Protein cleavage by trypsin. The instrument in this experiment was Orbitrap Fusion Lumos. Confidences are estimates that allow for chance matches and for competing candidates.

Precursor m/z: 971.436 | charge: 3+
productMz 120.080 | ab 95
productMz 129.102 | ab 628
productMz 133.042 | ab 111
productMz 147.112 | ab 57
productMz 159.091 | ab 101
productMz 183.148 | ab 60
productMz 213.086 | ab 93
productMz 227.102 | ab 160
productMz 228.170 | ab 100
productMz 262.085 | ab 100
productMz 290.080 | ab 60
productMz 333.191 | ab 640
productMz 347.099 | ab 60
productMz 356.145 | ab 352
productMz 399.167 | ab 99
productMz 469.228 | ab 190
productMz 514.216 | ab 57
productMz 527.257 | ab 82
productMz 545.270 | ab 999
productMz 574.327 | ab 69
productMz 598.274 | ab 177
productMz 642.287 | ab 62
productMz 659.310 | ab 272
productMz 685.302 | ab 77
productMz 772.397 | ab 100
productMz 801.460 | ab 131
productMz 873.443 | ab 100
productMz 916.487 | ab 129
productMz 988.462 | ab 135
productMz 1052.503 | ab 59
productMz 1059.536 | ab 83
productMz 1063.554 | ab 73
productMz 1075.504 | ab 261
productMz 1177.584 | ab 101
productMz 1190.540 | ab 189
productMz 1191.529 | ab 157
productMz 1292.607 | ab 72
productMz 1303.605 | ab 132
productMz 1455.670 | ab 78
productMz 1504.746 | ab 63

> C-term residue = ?
K = lysine.

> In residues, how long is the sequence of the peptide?
The peptide has 25 residues.

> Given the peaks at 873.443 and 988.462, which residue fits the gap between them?
The step is 115.019; aspartate (D) has residue mass 115.027 and matches it.

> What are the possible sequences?
VKPEELESFC(+57.02)EGGM(+15.99)LDSDTLNPDWK
Match confidence: 99%
Also possible: none

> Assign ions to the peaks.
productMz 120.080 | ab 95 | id immonium F
productMz 129.102 | ab 628 | id y1-H2O
productMz 133.042 | ab 111 | id immonium C(cam)
productMz 147.112 | ab 57 | id y1
productMz 159.091 | ab 101 | id immonium W
productMz 183.148 | ab 60 | id unknown
productMz 213.086 | ab 93 | id int. PD
productMz 227.102 | ab 160 | id int. PE
productMz 228.170 | ab 100 | id b2
productMz 262.085 | ab 100 | id int. GGM(+15.99)
productMz 290.080 | ab 60 | id int. C(+57.02)E
productMz 333.191 | ab 640 | id y2
productMz 347.099 | ab 60 | id int. C(+57.02)EG
productMz 356.145 | ab 352 | id int. PEE
productMz 399.167 | ab 99 | id int. PDW
productMz 469.228 | ab 190 | id int. PEEL
productMz 514.216 | ab 57 | id unknown
productMz 527.257 | ab 82 | id y4-H2O
productMz 545.270 | ab 999 | id y4
productMz 574.327 | ab 69 | id unknown
productMz 598.274 | ab 177 | id int. PEELE
productMz 642.287 | ab 62 | id y5-NH3
productMz 659.310 | ab 272 | id y5
productMz 685.302 | ab 77 | id int. PEELES
productMz 772.397 | ab 100 | id y6
productMz 801.460 | ab 131 | id unknown
productMz 873.443 | ab 100 | id y7
productMz 916.487 | ab 129 | id unknown
productMz 988.462 | ab 135 | id y8
productMz 1052.503 | ab 59 | id unknown
productMz 1059.536 | ab 83 | id b9
productMz 1063.554 | ab 73 | id unknown
productMz 1075.504 | ab 261 | id y9
productMz 1177.584 | ab 101 | id unknown
productMz 1190.540 | ab 189 | id y10
productMz 1191.529 | ab 157 | id unknown
productMz 1292.607 | ab 72 | id unknown
productMz 1303.605 | ab 132 | id y11
productMz 1455.670 | ab 78 | id unknown
productMz 1504.746 | ab 63 | id unknown

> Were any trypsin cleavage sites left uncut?
No, none.